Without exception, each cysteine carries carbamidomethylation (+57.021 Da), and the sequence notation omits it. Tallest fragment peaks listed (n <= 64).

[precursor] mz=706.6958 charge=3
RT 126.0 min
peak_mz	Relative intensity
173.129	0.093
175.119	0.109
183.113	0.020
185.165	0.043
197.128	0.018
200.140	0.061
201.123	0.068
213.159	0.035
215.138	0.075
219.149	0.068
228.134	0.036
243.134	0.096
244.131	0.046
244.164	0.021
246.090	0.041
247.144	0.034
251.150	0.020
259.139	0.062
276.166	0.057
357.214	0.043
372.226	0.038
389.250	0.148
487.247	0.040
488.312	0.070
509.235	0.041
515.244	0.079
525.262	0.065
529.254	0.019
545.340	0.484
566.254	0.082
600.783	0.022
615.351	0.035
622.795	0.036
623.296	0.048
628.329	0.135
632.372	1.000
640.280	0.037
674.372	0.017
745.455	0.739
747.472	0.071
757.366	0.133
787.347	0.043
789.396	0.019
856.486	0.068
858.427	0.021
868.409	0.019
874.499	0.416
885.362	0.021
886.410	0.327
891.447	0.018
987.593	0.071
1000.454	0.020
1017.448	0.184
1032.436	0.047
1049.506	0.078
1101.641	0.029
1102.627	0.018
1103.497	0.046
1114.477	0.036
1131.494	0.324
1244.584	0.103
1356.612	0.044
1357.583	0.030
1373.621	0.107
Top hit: VFMHLEEMNLEISGVITR
Est. probability: 0.99
Alternatives: none in contention
Mods: none
Chemical formula: C93H152N24O28S2
Matched intensity: 91%
Bonds covered: 15 of 17
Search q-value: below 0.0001
Neutral mass: 2117.066 Da
Order not shown by the fragments: V1-F2, M3-H4
Ions assigned:
- y1, 175.119
- y2, 276.166
- y3, 389.250
- y4, 488.312
- y5, 545.340
- y6, 632.372
- y7, 745.455
- y8, 874.499
- y9, 987.593
- b2, 247.144
- b4, 515.244
- b5, 628.329
- b6, 757.366
- b7, 886.410
- b8, 1017.448
- b8^2, 509.235
- b9, 1131.494
- b9^2, 566.254
- b10, 1244.584
- b10^2, 622.795
- b11, 1373.621
- y2-NH3, 259.139
- y3-NH3, 372.226
- y6-NH3, 615.351
- y8-H2O, 856.486
- b7-H2O, 868.409
- b9-NH3, 1114.477
- b11-NH3, 1356.612
- a2, 219.149
- a4, 487.247
- a9, 1103.497
- internal-IS-CO, 173.129
- internal-IS-H2O, 183.113
- internal-VI-CO, 185.165
- internal-IT-H2O, 197.128
- internal-NL-CO, 200.140
- internal-IS, 201.123
- internal-VI, 213.159
- internal-IT, 215.138
- internal-NL, 228.134
- internal-LE, 243.134
- internal-SGV, 244.131
- internal-MN, 246.090
- internal-HL, 251.150
- internal-ISGV, 357.214
- b10^2 M+1, 623.296

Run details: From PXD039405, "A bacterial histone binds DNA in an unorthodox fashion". Conditions of this sample: organism: Bdellovibrio bacteriovorus; material: cells; extract: whole cell extract; method: Q Exactive, HCD, 120 min gradient. Protease for the digest: trypsin. Ion dissociation was performed by HCD.